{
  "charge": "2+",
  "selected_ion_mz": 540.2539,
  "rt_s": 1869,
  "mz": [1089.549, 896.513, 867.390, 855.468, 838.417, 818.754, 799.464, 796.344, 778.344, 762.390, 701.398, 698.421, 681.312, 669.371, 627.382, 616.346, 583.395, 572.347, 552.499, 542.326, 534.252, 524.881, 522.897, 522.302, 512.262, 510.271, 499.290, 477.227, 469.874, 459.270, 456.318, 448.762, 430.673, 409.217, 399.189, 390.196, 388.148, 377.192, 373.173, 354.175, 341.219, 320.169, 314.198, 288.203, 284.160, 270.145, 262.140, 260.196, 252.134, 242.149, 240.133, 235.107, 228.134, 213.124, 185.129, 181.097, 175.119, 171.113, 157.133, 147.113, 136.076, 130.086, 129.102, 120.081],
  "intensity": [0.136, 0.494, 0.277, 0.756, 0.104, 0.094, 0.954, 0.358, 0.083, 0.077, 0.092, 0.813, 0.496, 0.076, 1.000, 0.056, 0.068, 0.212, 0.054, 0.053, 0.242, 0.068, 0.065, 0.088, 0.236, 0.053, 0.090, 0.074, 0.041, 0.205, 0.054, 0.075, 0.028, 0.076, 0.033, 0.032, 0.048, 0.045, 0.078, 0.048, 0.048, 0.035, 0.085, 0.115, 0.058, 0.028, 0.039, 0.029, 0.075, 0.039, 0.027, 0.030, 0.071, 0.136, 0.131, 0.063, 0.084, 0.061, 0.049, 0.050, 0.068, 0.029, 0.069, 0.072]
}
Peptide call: [Formyl]-AIADFGSQDK, probability 85%; something unlisted, probability 15%
Calculated monoisotopic mass: 1078.4931 Da
Precursor mass error: +0.1 ppm
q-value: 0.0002
Protein match: Oxygen-evolving enhancer protein 2, chloroplastic (PSBP, P11471)
Position in protein: 127-136
Precursor neutral mass: 1078.493 Da
Stretches of unproven order: A1-I2
Matched peaks:
m/z 120.08: F immonium
m/z 129.10: y1-H2O+
m/z 130.09: y1-NH3+
m/z 147.11: y1+
m/z 185.13: a2+
m/z 213.12: b2+
m/z 262.14: y2+
m/z 284.16: b3+
m/z 373.17: y3-NH3+
m/z 388.15: int GSQD
m/z 390.20: y3+
m/z 399.19: b4+
m/z 477.23: y4+
m/z 534.25: y5+
m/z 681.31: y6+
m/z 778.34: y7-H2O+
m/z 796.34: y7+
m/z 867.39: y8+

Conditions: The sample was sourced from Chlamydomonas reinhardtii. Sample details: material: cells, membrane-enriched pellet; treatment: UV-B; time: 16 h; medium: High Salt Medium. Digest: trypsin. Instrument = Q Exactive HF.